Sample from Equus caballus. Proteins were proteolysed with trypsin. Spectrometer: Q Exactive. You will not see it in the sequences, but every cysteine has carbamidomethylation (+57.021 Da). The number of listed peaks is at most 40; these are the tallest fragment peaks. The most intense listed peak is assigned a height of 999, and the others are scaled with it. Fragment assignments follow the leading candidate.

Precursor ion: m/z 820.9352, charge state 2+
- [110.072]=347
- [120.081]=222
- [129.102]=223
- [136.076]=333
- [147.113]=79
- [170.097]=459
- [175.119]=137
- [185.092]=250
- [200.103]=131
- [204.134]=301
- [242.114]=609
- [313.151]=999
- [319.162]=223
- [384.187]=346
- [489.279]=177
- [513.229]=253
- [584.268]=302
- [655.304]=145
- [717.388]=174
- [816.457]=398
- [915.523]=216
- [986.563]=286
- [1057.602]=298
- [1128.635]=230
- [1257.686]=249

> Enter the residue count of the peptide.
Length: 18 residues.

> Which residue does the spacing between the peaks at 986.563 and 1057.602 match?
Difference 71.039, in line with alanine (A) (residue mass 71.037).

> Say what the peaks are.
- y1+ +R, 175.119
- y5+, 489.279
- y7+ +VE, 717.388
- y8+ +V, 816.457
- y9+ +V, 915.523
- y10+ +A, 986.563
- y11+ +A, 1057.602
- y12+ +A, 1128.635
- y13+ +E, 1257.686
- b2+ +(ac)-AA, 185.092
- b3+ +G, 242.114
- b4+ +A, 313.151
- b5+ +A, 384.187
- b6+ +E, 513.229
- b7+ +A, 584.268
- b8+ +A, 655.304
- int AGA, 200.103

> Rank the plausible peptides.
(ac)-AAGAAEAAAVVVEVGSAR [99%]